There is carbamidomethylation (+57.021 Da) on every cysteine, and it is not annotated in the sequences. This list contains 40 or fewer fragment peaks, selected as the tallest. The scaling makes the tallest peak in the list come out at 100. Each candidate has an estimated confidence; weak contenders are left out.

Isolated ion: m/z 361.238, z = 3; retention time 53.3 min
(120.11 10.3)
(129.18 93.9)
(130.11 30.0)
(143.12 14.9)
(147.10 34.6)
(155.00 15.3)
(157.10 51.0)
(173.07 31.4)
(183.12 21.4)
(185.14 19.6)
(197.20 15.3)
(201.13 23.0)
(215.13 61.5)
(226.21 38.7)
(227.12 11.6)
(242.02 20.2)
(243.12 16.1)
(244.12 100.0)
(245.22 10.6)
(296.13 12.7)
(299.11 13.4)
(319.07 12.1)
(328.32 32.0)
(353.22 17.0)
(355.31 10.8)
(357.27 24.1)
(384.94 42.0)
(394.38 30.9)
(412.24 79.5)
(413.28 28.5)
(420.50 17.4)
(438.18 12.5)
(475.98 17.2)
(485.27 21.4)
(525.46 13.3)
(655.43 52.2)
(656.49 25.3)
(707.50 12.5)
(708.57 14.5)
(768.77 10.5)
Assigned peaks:
147.10  y_1+ +K
244.12  y_2+ +P
357.27  y_3+ +L
655.43  y_6+ +GLK
328.32  y_6++
384.94  y_7++ +L
420.50  y_8++ +A
299.11  b_6++
129.18  y_1-H2O+
226.21  y_2-H2O+
475.98  y_9-H2O++
296.13  b_3-H2O+
215.13  a_2+
485.27  y_4+ or y_9++
355.31  parent-H2O+++
656.49  y_6+ isotope
Leading candidate: LEALGLKLPK
Est. probability: 0.99
Molecular formula: C51H92N12O13 | Theoretical neutral mass: 1080.6907 Da | Backbone bonds with an ion: 7 of 9 | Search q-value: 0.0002 | Order not shown by the fragments: L1-E2, G5-L6

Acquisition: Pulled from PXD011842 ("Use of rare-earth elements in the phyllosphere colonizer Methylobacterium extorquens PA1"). The sample under study is from Methylorubrum extorquens PA1. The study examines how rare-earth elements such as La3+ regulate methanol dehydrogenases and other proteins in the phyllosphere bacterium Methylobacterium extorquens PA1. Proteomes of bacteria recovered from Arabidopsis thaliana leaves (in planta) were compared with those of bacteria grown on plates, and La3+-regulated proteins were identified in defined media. Conditions of this sample: strain: PA1; material: bacterial cells. Digestion was done with trypsin. These are HCD spectra acquired on Orbitrap Fusion. Fragment masses are of low resolution, good to about 0.5 m/z.